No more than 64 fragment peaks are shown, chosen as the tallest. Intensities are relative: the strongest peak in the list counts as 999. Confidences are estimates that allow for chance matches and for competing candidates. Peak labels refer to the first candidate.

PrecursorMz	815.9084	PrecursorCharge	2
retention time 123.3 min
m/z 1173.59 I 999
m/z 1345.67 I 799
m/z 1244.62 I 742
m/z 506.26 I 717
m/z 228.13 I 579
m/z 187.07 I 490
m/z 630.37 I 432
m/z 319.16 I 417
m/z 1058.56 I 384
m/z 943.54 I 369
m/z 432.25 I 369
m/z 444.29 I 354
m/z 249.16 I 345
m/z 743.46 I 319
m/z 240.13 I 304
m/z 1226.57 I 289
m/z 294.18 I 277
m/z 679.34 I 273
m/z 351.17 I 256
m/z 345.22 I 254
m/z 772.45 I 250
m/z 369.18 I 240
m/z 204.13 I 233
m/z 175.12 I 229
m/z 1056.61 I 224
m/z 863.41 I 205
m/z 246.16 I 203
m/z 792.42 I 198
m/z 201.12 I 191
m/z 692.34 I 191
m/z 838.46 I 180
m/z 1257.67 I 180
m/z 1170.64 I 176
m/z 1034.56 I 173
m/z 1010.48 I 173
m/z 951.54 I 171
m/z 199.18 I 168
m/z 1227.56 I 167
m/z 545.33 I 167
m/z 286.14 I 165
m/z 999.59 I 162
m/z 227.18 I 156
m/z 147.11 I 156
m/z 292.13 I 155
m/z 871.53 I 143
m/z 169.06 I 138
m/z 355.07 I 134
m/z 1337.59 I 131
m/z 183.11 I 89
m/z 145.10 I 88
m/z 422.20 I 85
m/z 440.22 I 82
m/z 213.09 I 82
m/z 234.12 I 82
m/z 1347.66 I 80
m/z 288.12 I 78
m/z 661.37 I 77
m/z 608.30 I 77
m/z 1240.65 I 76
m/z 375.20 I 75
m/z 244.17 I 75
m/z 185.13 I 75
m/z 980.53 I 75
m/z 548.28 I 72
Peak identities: 175.12 y1 +R, 246.16 y2 +A, 345.22 y3 +V, 444.29 y4 +V, 630.37 y5 +W, 743.46 y6 +L, 943.54 y8 +EA, 1058.56 y9 +D, 1173.59 y10 +D, 1244.62 y11 +A, 1345.67 y12 +T, 187.07 b2 +EG, 286.14 b3 +V, 169.06 b2-H2O, 369.18 b4-H2O, 440.22 b5-H2O, 183.11 int VT-H2O, 185.13 int AL, 201.12 int VT, 288.12 int TAD
Best match: EGVTADDEALWVVAR
Conf.: firm
Molecular formula: C71H111N19O25; Calculated monoisotopic mass: 1629.7999 Da; Error: +1.5 ppm; Share of listed intensity explained: 43%; Cleavages seen: 12 of 14; Organism: Bdellovibrio bacteriovorus; Order taken from the database: E1-G2, E8-A9

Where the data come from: Recorded for this sample: organism: Bdellovibrio bacteriovorus; material: cells; extract: whole cell extract; method: Q Exactive, HCD, 120 min gradient. Proteins were proteolysed with trypsin. The experiment used HCD for fragmentation.